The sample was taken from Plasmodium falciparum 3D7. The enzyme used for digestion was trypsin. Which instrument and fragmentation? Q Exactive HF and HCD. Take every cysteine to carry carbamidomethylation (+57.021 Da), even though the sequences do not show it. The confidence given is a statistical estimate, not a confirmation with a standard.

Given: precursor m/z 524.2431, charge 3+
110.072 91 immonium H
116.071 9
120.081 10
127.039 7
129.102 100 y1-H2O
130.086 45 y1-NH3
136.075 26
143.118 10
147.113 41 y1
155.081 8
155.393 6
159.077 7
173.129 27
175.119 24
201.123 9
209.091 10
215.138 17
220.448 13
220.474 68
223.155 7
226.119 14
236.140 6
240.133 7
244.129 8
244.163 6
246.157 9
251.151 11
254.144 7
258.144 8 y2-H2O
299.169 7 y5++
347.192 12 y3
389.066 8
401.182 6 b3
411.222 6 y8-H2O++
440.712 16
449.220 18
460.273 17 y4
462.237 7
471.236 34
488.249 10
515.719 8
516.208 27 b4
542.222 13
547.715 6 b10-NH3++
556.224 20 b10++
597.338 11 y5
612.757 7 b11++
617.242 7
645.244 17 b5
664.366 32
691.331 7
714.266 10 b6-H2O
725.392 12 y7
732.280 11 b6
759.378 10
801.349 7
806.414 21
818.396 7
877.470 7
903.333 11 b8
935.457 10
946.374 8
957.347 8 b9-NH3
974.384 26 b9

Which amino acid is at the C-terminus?
Lysine (K)

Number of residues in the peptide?
Length: 14 residues.

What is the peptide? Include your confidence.
DREDESNGAHLAEK
P(correct): 0.99

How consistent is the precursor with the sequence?
Referenced to the computed m/z of 524.2413, the error is +3.5 ppm.

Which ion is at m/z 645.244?
The signal at m/z 645.244 corresponds to b5, namely the first 5 residues (DREDE), charge 1+.

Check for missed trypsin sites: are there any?
Cleavage did not occur after R2; the total is 1.